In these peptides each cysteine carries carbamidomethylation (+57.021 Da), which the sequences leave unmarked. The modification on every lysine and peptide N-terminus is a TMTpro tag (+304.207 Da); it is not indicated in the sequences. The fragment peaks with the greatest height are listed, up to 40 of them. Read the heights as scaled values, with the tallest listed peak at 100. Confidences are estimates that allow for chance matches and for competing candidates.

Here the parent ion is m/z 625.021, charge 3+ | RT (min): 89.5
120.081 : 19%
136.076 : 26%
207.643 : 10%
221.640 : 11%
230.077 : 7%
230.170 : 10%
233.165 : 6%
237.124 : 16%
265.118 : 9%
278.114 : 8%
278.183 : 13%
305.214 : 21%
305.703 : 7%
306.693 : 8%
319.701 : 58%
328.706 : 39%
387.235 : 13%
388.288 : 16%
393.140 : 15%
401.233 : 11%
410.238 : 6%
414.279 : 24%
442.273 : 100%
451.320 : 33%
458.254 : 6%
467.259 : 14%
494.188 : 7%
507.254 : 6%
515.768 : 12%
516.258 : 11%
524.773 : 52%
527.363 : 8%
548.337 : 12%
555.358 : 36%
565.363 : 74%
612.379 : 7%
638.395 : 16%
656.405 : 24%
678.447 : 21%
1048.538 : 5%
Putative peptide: HLTYNDFINK - almost certain
Matched intensity: 89%; Bond coverage: 9 of 9; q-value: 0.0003; Protein: DNA topoisomerase 2-beta (Top2b, Q64511); Order taken from the database: none
Peak assignments: imm. F = 120.081, imm. Y = 136.076, b1++ = 221.640, int(ND) = 230.077, int(TY-CO) = 237.124, int(TY) = 265.118, int(YN) = 278.114, b2++ = 278.183, cleaved tag = 305.214, b3-H2O++ = 319.701, b3++ = 328.706, int(YND) = 393.140, b4-H2O++ = 401.233, b4++ = 410.238, a1 = 414.279, b1 = 442.273, y1 = 451.320, b5-H2O++ = 458.254, b5++ = 467.259, int(TYND) = 494.188, b6-H2O++ = 515.768, b6-NH3++ = 516.258, b6++ = 524.773, a2 = 527.363, y2-NH3 = 548.337, b2 = 555.358, y2 = 565.363, b3-H2O = 638.395, b3 = 656.405, y3 = 678.447, b6 = 1048.538

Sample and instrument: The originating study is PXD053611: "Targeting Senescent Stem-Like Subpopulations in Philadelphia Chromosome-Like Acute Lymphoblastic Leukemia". Species sampled: Mus musculus. Recorded for this sample: run type: fraction series; material: leukemia cells from xenograft; health: CRLF2-rearranged Ph-like B-cell acute lymphoblastic leukemia; treatment: ruxolitinib in vivo; extract: TiO2 phosphopeptide enrichment; mixed channels: ruxolitinib 0, 3, 7, 28, 56 days in two xenograft models; fraction: 20. Proteins were subjected to digestion with trypsin. The instrument in this experiment was Q Exactive HF; ions were fragmented by HCD.